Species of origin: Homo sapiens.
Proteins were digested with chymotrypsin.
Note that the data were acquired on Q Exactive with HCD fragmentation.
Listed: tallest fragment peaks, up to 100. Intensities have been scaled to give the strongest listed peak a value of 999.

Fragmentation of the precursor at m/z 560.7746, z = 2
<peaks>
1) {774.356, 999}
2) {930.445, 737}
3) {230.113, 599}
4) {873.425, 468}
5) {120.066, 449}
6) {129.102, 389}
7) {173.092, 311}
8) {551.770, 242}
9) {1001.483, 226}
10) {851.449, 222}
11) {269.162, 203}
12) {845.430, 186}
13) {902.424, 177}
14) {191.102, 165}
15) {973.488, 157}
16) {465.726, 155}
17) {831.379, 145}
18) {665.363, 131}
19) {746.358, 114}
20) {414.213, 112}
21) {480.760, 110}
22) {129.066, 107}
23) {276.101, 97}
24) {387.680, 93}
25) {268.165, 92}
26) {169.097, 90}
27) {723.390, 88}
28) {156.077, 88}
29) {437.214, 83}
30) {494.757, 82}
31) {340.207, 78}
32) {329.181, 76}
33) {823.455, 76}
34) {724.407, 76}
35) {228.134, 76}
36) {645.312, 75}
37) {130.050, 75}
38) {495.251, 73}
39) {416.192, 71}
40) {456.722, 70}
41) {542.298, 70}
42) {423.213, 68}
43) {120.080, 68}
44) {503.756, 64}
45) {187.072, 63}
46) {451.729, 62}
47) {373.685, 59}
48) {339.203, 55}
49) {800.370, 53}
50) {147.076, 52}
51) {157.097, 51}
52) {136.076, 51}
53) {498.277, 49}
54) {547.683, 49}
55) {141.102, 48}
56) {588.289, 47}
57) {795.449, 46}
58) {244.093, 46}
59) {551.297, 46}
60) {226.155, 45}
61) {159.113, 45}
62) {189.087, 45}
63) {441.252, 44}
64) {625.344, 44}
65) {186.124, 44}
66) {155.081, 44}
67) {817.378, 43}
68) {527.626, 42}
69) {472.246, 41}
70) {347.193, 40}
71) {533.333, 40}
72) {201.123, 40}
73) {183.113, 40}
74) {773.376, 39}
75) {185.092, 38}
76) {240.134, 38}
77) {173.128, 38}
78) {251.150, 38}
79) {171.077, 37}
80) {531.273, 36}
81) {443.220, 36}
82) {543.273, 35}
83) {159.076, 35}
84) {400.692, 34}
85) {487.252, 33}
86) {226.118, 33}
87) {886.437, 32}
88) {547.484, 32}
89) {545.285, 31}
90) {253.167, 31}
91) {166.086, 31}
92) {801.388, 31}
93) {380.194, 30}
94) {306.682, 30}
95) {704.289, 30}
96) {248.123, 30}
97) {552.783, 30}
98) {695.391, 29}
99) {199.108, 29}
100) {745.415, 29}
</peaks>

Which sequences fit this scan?
LRC(+57.02)TGGEVGAT
Probability correct: 99%
Competing matches: nothing close

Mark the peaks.
774.356 b7+ | 930.445 b9+ | 230.113 y3-H2O+ | 873.425 b8+ | 120.066 y1+ | 129.102 internal-VG-CO | 173.092 y2-H2O+ | 551.770 precursor-H2O++ | 1001.483 b10+ | 845.430 a8+ | 191.102 y2+ | 973.488 a10+ | 465.726 b9++ | 746.358 a7+ | 129.066 internal-GA | 387.680 b7++ | 437.214 b8++ | 329.181 y4-H2O+ | 228.134 internal-VGA | 645.312 b6+ | 456.722 b9-H2O++ | 187.072 internal-GE | 157.097 internal-VG | 588.289 b5+ | 244.093 internal-GGE | 347.193 y4+ | 531.273 b4+ | 159.076 internal-TG | 253.167 b2-NH3+ | 248.123 y3+